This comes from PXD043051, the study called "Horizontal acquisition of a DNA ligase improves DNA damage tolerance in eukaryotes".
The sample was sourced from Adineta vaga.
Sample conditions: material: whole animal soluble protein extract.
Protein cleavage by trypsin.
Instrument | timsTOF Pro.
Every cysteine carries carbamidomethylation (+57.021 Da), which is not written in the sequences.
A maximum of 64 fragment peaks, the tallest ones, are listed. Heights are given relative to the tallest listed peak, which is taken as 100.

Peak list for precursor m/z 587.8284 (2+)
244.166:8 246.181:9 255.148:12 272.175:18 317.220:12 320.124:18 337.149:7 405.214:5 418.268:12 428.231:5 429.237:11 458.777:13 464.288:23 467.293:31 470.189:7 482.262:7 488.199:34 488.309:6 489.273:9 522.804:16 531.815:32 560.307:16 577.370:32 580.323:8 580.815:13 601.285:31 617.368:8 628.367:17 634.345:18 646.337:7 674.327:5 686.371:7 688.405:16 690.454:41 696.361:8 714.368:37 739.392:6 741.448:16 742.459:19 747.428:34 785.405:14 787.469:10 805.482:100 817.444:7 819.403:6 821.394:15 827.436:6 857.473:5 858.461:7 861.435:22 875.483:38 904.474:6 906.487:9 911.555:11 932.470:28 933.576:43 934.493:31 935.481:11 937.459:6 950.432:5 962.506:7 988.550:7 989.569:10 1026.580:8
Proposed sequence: WLQLSEVATK
Estimated probability: 99%
Close rivals: nothing close
PTMs: none
Molecular formula: C54H87N13O16
Theoretical neutral mass: 1173.6394 Da
Mass error: +2.4 ppm
Explained intensity: 14%
Observed mass: 1173.642 Da
Labelled peaks:
| m/z | ion |
|---|---|
| 272.175 | a2 |
| 418.268 | y4 |
| 428.231 | b3 |
| 429.237 | y8-18(2+) |
| 634.345 | y6 |
| 747.428 | y7 |
| 857.473 | y8-18 |
| 858.461 | y8-17 |
| 875.483 | y8 |